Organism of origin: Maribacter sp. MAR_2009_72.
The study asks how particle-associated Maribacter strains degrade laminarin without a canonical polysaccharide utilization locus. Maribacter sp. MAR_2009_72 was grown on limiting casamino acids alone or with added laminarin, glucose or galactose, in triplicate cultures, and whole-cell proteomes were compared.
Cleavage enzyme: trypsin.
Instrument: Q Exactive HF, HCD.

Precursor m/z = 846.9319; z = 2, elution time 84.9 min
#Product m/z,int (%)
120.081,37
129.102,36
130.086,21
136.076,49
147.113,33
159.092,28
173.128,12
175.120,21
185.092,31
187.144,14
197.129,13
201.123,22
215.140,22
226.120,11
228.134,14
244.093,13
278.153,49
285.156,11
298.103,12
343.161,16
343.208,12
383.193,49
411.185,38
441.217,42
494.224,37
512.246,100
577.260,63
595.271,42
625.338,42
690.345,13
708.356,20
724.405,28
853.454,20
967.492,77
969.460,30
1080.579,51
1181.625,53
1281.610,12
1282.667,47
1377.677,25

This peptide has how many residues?
The peptide has 15 residues.

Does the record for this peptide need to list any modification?
Yes. On the peptide: cyclisation to pyroglutamate on the N-terminus.

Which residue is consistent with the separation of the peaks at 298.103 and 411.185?
The interval measures 113.082 and matches leucine or isoleucine (L/I), residue mass 113.084.

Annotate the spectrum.
m/z 129.102: y1-H2O
m/z 130.086: y1-NH3
m/z 136.076: immonium Y
m/z 147.113: y1
m/z 187.144: internal-IT-CO
m/z 197.129: internal-IT-H2O
m/z 215.140: internal-IT
m/z 228.134: internal-LN
m/z 244.093: internal-NE
m/z 278.153: y2
m/z 298.103: b3
m/z 343.161: internal-NEV
m/z 383.193: a4
m/z 411.185: b4
m/z 441.217: y3
m/z 494.224: b5-H2O
m/z 595.271: b6-H2O
m/z 625.338: y5
m/z 708.356: b7-H2O
m/z 724.405: y6
m/z 853.454: y7
m/z 967.492: y8
m/z 969.460: b9
m/z 1080.579: y9
m/z 1282.667: y11

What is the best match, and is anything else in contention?
* [Gln->pyro-Glu]-QDAITTLNEVIAYMK: 99%